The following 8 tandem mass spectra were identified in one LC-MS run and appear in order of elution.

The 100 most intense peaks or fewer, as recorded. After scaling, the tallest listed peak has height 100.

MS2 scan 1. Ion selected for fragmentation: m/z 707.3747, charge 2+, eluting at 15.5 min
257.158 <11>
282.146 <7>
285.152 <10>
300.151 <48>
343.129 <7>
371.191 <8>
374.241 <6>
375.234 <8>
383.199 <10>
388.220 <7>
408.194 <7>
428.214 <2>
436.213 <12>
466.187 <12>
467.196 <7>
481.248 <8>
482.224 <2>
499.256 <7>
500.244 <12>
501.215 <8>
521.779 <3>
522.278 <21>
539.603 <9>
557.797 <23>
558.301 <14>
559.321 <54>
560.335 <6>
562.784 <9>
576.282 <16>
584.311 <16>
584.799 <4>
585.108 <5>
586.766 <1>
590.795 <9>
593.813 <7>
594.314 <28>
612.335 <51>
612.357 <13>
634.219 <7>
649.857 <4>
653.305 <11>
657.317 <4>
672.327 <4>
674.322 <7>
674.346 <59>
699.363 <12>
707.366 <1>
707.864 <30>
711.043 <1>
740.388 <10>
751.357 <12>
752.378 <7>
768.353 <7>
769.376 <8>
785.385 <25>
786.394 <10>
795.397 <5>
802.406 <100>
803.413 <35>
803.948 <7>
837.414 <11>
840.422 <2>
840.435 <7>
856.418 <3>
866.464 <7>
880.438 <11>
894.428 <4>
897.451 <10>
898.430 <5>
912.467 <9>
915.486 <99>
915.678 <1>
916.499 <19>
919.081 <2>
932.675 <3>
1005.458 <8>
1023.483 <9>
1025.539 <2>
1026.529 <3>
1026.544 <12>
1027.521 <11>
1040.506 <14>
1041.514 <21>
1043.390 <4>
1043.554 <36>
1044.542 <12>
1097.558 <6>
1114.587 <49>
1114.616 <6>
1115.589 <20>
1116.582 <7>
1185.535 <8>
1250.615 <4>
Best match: DLAAQIQDGQVQK
Confidence: 0.99
Backbone bonds with an ion: 8 of 12 | Measured neutral mass: 1412.735 Da
Peak labels: [(374.241, "y3"), (559.321, "y5"), (674.346, "y6"), (802.406, "y7"), (915.486, "y8"), (1043.554, "y9"), (522.278, "y9++"), (1114.587, "y10"), (557.797, "y10++"), (649.857, "y12++"), (300.151, "b3"), (371.191, "b4"), (499.256, "b5"), (612.335, "b6"), (740.388, "b7"), (1040.506, "b10"), (657.317, "y6-NH3"), (785.385, "y7-NH3"), (1025.539, "y9-H2O"), (1026.529, "y9-NH3"), (1097.558, "y10-NH3"), (584.311, "y11-H2O++"), (584.799, "y11-NH3++"), (282.146, "b3-H2O"), (481.248, "b5-H2O"), (482.224, "b5-NH3"), (837.414, "b8-H2O"), (894.428, "b9-H2O"), (1023.483, "b10-NH3"), (1250.615, "b12-NH3"), (558.301, "y10++ isotope"), (786.394, "y7-NH3 isotope"), (803.413, "y7 isotope"), (1115.589, "y10 isotope"), (1116.582, "y10 2nd isotope")]

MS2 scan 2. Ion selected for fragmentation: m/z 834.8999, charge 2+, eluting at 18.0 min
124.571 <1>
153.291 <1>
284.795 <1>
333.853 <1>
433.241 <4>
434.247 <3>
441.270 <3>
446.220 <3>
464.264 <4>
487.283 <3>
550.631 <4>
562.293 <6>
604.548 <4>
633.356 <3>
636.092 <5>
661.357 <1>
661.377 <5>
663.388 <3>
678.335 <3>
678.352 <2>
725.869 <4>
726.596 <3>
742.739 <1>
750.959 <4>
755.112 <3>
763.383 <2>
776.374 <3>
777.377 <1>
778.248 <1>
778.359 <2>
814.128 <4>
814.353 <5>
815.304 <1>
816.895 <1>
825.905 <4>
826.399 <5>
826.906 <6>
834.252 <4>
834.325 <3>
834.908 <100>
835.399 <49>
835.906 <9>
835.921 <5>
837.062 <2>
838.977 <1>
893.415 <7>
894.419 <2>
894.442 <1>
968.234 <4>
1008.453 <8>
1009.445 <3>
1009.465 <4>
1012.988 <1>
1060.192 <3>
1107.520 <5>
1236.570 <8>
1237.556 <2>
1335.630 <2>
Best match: YGLVEVDTNTDDVTK
Confidence: 0.90
Backbone bonds with an ion: 6 of 14 | Measured neutral mass: 1667.785 Da
Peak labels: [(678.335, "y6"), (893.415, "y8"), (1008.453, "y9"), (1107.520, "y10"), (1236.570, "y11"), (1335.630, "y12"), (433.241, "b4"), (562.293, "b5"), (661.357, "b6"), (776.374, "b7"), (825.905, "precursor-H2O++"), (826.399, "precursor-NH3++"), (834.908, "precursor++"), (441.270, "int. LVEV"), (777.377, "b7 isotope"), (826.906, "precursor-NH3++ isotope"), (894.419, "y8 isotope"), (1009.465, "y9 isotope")]

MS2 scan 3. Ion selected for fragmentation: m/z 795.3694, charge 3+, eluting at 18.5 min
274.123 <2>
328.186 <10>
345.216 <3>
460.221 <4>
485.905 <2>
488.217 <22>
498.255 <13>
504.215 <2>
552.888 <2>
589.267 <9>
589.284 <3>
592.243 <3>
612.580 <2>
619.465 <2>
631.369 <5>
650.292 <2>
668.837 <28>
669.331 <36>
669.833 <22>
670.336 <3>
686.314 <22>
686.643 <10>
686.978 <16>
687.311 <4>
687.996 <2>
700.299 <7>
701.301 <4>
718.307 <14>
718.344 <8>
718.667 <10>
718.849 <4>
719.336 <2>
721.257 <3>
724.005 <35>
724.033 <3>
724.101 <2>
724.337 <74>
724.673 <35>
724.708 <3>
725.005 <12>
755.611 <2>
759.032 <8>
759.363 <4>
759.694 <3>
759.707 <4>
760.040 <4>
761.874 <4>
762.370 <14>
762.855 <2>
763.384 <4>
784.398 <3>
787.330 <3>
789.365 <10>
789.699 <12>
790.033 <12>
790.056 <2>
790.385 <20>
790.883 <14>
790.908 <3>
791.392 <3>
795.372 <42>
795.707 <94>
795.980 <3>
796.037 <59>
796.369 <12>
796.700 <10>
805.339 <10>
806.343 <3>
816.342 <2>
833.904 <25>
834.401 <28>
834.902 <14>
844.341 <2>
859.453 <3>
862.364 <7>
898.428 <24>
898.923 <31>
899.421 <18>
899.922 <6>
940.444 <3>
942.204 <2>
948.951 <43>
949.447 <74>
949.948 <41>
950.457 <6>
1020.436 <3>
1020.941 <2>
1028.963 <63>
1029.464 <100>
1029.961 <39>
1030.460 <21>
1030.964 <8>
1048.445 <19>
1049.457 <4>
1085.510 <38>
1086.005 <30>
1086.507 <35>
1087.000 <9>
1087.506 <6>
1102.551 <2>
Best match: DVLC[Carbamidomethyl]TESGWPHAGDNNGVAVASK
Confidence: 0.99
Backbone bonds with an ion: 11 of 22 | Measured neutral mass: 2383.086 Da
Peak labels: [(631.369, "y7"), (859.453, "y9"), (1102.551, "y12"), (668.837, "y14++"), (761.874, "y15++"), (790.385, "y16++"), (833.904, "y17++"), (898.428, "y18++"), (948.951, "y19++"), (1028.963, "y20++"), (686.314, "y20+++"), (1085.510, "y21++"), (724.005, "y21+++"), (328.186, "b3"), (488.217, "b4"), (589.267, "b5"), (718.307, "b6"), (805.339, "b7"), (862.364, "b8"), (1048.445, "b9"), (940.444, "y19-NH3++"), (1020.436, "y20-NH3++"), (700.299, "b6-H2O"), (787.330, "b7-H2O"), (844.341, "b8-H2O"), (460.221, "a4"), (789.365, "precursor-H2O+++"), (795.372, "precursor+++"), (504.215, "int. LC[Carbamidomethyl]TE"), (686.643, "y20+++ isotope"), (686.978, "y20+++ 2nd isotope"), (687.311, "y20+++ 3rd isotope"), (701.301, "b6-H2O isotope"), (724.337, "y21+++ isotope"), (724.673, "y21+++ 2nd isotope"), (725.005, "y21+++ 3rd isotope"), (789.699, "precursor-H2O+++ isotope"), (790.033, "precursor-H2O+++ 2nd isotope"), (790.883, "y16++ isotope"), (791.392, "y16++ 2nd isotope"), (795.707, "precursor+++ isotope"), (796.037, "precursor+++ 2nd isotope"), (796.369, "precursor+++ 3rd isotope"), (806.343, "b7 isotope"), (834.401, "y17++ isotope"), (834.902, "y17++ 2nd isotope"), (898.923, "y18++ isotope"), (899.421, "y18++ 2nd isotope"), (899.922, "y18++ 3rd isotope"), (949.447, "y19++ isotope"), (949.948, "y19++ 2nd isotope"), (950.457, "y19++ 3rd isotope"), (1020.941, "y20-NH3++ isotope"), (1029.464, "y20++ isotope"), (1029.961, "y20++ 2nd isotope"), (1030.460, "y20++ 3rd isotope"), (1049.457, "b9 isotope"), (1086.005, "y21++ isotope"), (1086.507, "y21++ 2nd isotope"), (1087.000, "y21++ 3rd isotope")]

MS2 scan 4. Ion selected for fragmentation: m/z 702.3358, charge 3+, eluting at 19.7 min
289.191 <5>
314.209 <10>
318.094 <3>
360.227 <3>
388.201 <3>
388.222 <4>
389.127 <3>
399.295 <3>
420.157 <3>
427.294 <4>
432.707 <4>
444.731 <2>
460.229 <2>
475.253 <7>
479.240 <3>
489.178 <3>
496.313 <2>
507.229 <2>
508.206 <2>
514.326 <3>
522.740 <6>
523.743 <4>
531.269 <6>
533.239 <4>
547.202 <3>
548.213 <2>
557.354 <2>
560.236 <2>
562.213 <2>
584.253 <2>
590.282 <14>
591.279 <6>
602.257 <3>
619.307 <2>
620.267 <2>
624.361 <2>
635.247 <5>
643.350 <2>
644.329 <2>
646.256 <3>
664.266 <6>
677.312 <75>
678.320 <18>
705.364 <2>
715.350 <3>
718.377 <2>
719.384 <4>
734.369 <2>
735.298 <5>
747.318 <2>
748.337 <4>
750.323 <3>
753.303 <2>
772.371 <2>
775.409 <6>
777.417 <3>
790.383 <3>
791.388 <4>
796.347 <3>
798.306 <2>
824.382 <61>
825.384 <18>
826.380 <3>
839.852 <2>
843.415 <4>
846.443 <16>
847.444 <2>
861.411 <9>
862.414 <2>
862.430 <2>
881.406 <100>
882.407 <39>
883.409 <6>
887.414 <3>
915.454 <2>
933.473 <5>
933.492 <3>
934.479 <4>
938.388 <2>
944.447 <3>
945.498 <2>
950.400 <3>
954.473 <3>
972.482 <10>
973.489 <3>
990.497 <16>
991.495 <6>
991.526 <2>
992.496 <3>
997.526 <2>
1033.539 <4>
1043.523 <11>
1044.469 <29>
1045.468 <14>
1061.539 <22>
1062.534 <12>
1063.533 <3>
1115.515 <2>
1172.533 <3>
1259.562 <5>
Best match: TVLLSM[Oxidation]GGASGAYGFSDDAAAK
Confidence: 0.99
Backbone bonds with an ion: 16 of 21 | Measured neutral mass: 2103.986 Da
Peak labels: [(289.191, "y3"), (360.227, "y4"), (475.253, "y5"), (590.282, "y6"), (677.312, "y7"), (824.382, "y8"), (881.406, "y9"), (1044.469, "y10"), (522.740, "y10++"), (1115.515, "y11"), (1172.533, "y12"), (1259.562, "y13"), (796.347, "y17++"), (839.852, "y18++"), (314.209, "b3"), (427.294, "b4"), (514.326, "b5"), (718.377, "b7"), (775.409, "b8"), (846.443, "b9"), (933.473, "b10"), (990.497, "b11"), (1061.539, "b12"), (944.447, "y20-NH3++"), (496.313, "b5-H2O"), (643.350, "b6-H2O"), (915.454, "b10-H2O"), (972.482, "b11-H2O"), (1043.523, "b12-H2O"), (1033.539, "a12"), (318.094, "int. SDD"), (678.320, "y7 isotope"), (825.384, "y8 isotope"), (847.444, "b9 isotope"), (882.407, "y9 isotope"), (883.409, "y9 2nd isotope"), (934.479, "b10 isotope"), (973.489, "b11-H2O isotope"), (991.495, "b11 isotope"), (992.496, "b11 2nd isotope"), (1045.468, "y10 isotope"), (1062.534, "b12 isotope"), (1063.533, "b12 2nd isotope")]

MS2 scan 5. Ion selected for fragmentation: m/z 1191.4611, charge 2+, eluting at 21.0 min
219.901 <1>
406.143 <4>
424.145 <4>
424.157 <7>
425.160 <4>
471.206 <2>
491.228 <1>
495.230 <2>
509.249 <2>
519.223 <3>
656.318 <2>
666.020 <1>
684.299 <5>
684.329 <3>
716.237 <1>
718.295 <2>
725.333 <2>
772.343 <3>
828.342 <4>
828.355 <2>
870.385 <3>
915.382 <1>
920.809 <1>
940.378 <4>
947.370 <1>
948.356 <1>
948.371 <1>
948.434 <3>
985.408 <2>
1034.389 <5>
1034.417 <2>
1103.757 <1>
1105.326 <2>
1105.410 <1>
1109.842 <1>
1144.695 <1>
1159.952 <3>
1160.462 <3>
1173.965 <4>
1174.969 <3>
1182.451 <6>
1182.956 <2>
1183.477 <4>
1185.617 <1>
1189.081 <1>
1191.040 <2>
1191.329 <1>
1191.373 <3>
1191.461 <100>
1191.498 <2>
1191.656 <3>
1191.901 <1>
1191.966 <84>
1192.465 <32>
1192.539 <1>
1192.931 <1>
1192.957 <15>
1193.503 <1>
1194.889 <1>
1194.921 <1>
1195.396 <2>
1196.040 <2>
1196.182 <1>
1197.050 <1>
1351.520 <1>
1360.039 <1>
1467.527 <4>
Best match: EFM[Oxidation]IFSGSSC[Carbamidomethyl]DASGGDC[Carbamidomethyl]GYYR
Confidence: 0.90
Backbone bonds with an ion: 7 of 20 | Measured neutral mass: 2380.908 Da
Peak labels: [(718.295, "y5"), (947.370, "y8"), (1034.389, "y9"), (1467.527, "y13"), (424.157, "b3"), (684.299, "b5"), (828.355, "b7"), (915.382, "b8"), (406.143, "b3-H2O"), (519.223, "b4-H2O"), (1182.451, "precursor-H2O++"), (1191.461, "precursor++"), (425.160, "b3 isotope"), (1182.956, "precursor-H2O++ isotope")]

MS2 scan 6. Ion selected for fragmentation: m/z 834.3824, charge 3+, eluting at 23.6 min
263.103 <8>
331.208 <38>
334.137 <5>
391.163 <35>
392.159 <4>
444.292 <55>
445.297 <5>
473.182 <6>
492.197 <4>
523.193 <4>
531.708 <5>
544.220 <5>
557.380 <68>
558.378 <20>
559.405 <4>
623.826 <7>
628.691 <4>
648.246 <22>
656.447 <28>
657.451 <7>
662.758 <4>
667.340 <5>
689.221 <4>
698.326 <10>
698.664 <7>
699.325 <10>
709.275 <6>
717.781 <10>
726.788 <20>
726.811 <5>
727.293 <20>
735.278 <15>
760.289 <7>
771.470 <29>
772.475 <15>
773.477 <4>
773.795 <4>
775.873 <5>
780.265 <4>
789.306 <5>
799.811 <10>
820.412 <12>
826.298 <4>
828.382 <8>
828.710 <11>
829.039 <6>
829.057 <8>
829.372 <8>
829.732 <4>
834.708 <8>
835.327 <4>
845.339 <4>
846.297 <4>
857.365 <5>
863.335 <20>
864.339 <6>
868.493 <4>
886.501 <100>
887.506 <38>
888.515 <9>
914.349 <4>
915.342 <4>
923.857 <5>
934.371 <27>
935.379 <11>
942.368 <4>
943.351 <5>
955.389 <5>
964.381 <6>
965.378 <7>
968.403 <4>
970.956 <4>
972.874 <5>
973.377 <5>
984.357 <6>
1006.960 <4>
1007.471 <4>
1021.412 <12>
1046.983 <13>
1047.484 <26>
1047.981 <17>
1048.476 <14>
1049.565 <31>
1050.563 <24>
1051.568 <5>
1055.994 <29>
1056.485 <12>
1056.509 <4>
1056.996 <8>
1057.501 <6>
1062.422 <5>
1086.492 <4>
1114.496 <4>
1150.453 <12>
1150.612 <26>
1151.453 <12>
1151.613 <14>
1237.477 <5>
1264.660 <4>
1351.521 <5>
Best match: GAFDPC[Carbamidomethyl]SQASESNTYDDVLLGVR
Confidence: 0.99
Backbone bonds with an ion: 16 of 22 | Measured neutral mass: 2500.125 Da
Peak labels: [(331.208, "y3"), (444.292, "y4"), (557.380, "y5"), (656.447, "y6"), (771.470, "y7"), (886.501, "y8"), (1049.565, "y9"), (1150.612, "y10"), (1264.660, "y11"), (1055.994, "y19++"), (391.163, "b4"), (648.246, "b6"), (735.278, "b7"), (863.335, "b8"), (934.371, "b9"), (1021.412, "b10"), (1150.453, "b11"), (1237.477, "b12"), (1351.521, "b13"), (868.493, "y8-H2O"), (623.826, "y11-H2O++"), (667.340, "y12-H2O++"), (775.873, "y14-NH3++"), (1046.983, "y19-H2O++"), (1047.484, "y19-NH3++"), (845.339, "b8-H2O"), (846.297, "b8-NH3"), (828.382, "precursor-H2O+++"), (263.103, "int. FD"), (473.182, "int. PC[Carbamidomethyl]SQ"), (544.220, "int. PC[Carbamidomethyl]SQA"), (445.297, "y4 isotope"), (558.378, "y5 isotope"), (657.451, "y6 isotope"), (772.475, "y7 isotope"), (773.477, "y7 2nd isotope"), (828.710, "precursor-H2O+++ isotope"), (829.039, "precursor-H2O+++ 2nd isotope"), (829.372, "precursor-H2O+++ 3rd isotope"), (864.339, "b8 isotope"), (887.506, "y8 isotope"), (888.515, "y8 2nd isotope"), (935.379, "b9 isotope"), (1047.981, "y19-NH3++ isotope"), (1048.476, "y19-NH3++ 2nd isotope"), (1050.563, "y9 isotope"), (1051.568, "y9 2nd isotope"), (1151.453, "b11 isotope"), (1151.613, "y10 isotope")]

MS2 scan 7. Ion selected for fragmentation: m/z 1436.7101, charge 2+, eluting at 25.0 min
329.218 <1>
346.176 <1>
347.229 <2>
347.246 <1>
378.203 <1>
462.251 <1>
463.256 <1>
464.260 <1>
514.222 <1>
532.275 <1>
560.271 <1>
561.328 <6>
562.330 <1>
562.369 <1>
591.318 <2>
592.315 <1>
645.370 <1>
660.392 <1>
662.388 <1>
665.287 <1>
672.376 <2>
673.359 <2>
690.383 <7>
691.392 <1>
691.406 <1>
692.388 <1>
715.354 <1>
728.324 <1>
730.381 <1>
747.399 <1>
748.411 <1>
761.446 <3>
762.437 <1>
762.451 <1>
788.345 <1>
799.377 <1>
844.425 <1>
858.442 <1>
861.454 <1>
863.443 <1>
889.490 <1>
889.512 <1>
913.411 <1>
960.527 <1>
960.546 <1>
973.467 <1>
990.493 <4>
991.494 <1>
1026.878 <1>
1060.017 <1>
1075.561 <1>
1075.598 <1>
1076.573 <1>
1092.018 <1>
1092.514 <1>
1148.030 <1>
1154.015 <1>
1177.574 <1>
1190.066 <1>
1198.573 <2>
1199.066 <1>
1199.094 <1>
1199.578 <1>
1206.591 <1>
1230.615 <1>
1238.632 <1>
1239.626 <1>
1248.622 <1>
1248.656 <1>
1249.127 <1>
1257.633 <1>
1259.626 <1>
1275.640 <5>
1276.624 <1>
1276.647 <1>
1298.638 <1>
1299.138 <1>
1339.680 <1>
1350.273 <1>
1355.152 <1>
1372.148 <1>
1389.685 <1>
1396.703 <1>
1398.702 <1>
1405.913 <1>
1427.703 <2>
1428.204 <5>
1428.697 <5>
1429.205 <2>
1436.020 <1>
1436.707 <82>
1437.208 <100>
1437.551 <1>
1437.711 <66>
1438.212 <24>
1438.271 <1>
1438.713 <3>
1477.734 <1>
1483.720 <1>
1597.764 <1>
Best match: IYTVNVGNEWVNSGTYDAQTVVDTVK
Confidence: 0.99
Backbone bonds with an ion: 21 of 25 | Measured neutral mass: 2871.406 Da
Peak labels: [(347.229, "y3"), (462.251, "y4"), (561.328, "y5"), (660.392, "y6"), (761.446, "y7"), (889.490, "y8"), (960.527, "y9"), (1075.561, "y10"), (1238.632, "y11"), (1339.680, "y12"), (1396.703, "y13"), (1483.720, "y14"), (1597.764, "y15"), (799.377, "y15++"), (1092.018, "y20++"), (1198.573, "y22++"), (1298.638, "y24++"), (378.203, "b3"), (591.318, "b5"), (690.383, "b6"), (747.399, "b7"), (861.454, "b8"), (990.493, "b9"), (1275.640, "b11"), (1389.685, "b12"), (329.218, "y3-H2O"), (1190.066, "y22-NH3++"), (672.376, "b6-H2O"), (673.359, "b6-NH3"), (730.381, "b7-NH3"), (844.425, "b8-NH3"), (973.467, "b9-NH3"), (1257.633, "b11-H2O"), (662.388, "a6"), (1427.703, "precursor-H2O++"), (1428.204, "precursor-NH3++"), (1436.707, "precursor++"), (463.256, "y4 isotope"), (464.260, "y4 2nd isotope"), (562.330, "y5 isotope"), (691.392, "b6 isotope"), (762.451, "y7 isotope"), (991.494, "b9 isotope"), (1076.573, "y10 isotope"), (1092.514, "y20++ isotope"), (1199.066, "y22++ isotope"), (1199.578, "y22++ 2nd isotope"), (1239.626, "y11 isotope"), (1276.647, "b11 isotope"), (1299.138, "y24++ isotope"), (1428.697, "precursor-NH3++ isotope"), (1429.205, "precursor-NH3++ 2nd isotope"), (1437.208, "precursor++ isotope"), (1437.711, "precursor++ 2nd isotope"), (1438.212, "precursor++ 3rd isotope")]

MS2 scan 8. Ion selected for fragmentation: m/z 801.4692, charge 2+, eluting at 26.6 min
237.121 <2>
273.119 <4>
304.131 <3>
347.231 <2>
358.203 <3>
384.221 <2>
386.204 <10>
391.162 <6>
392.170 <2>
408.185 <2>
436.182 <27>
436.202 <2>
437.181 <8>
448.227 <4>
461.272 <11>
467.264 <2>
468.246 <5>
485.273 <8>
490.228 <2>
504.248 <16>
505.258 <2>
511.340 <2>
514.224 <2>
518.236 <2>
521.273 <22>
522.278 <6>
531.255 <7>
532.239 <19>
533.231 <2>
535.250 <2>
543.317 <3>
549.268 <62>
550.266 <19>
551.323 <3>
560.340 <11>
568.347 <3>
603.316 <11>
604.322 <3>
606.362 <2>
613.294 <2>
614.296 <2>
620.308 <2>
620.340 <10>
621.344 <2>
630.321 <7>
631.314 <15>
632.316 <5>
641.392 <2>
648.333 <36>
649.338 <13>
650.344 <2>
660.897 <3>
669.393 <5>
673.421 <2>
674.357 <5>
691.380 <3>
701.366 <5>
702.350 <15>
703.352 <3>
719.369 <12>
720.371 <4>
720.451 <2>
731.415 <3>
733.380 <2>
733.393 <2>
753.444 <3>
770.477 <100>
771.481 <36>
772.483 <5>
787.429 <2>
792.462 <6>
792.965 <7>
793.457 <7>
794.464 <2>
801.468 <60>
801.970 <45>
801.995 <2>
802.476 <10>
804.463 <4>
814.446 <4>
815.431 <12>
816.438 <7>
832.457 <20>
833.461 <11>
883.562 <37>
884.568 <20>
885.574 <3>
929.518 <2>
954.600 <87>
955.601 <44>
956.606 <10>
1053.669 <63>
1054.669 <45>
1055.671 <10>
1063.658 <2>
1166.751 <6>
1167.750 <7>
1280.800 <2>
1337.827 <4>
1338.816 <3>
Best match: YTGNIVALPIVNSLK
Confidence: 0.99
Backbone bonds with an ion: 11 of 14 | Measured neutral mass: 1600.924 Da
Peak labels: [(347.231, "y3"), (461.272, "y4"), (560.340, "y5"), (673.421, "y6"), (770.477, "y7"), (883.562, "y8"), (954.600, "y9"), (1053.669, "y10"), (1166.751, "y11"), (1280.800, "y12"), (1337.827, "y13"), (436.182, "b4"), (549.268, "b5"), (648.333, "b6"), (719.369, "b7"), (832.457, "b8"), (929.518, "b9"), (543.317, "y5-NH3"), (753.444, "y7-NH3"), (660.897, "y13-NH3++"), (304.131, "b3-H2O"), (531.255, "b5-H2O"), (532.239, "b5-NH3"), (630.321, "b6-H2O"), (631.314, "b6-NH3"), (701.366, "b7-H2O"), (702.350, "b7-NH3"), (814.446, "b8-H2O"), (815.431, "b8-NH3"), (237.121, "a2"), (408.185, "a4"), (521.273, "a5"), (620.340, "a6"), (691.380, "a7"), (804.463, "a8"), (792.462, "precursor-H2O++"), (801.468, "precursor++"), (273.119, "int. TGN"), (384.221, "int. GNIV"), (386.204, "int. TGNI"), (522.278, "a5 isotope"), (621.344, "a6 isotope"), (632.316, "b6-NH3 isotope"), (649.338, "b6 isotope"), (650.344, "b6 2nd isotope"), (703.352, "b7-NH3 isotope"), (720.371, "b7 isotope"), (771.481, "y7 isotope"), (772.483, "y7 2nd isotope"), (792.965, "precursor-H2O++ isotope"), (801.970, "precursor++ isotope"), (802.476, "precursor++ 2nd isotope"), (816.438, "b8-NH3 isotope"), (833.461, "b8 isotope"), (884.568, "y8 isotope"), (885.574, "y8 2nd isotope"), (955.601, "y9 isotope"), (956.606, "y9 2nd isotope"), (1054.669, "y10 isotope"), (1055.671, "y10 2nd isotope"), (1167.750, "y11 isotope")]

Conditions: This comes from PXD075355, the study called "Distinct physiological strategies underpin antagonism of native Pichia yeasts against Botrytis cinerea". Species listed for the study: Pichia kudriavzevii and Pichia kluyveri. The sample: material: cells from culture; treatment: mono-culture. The digest was prepared with trypsin. Spectra were acquired on timsTOF Pro.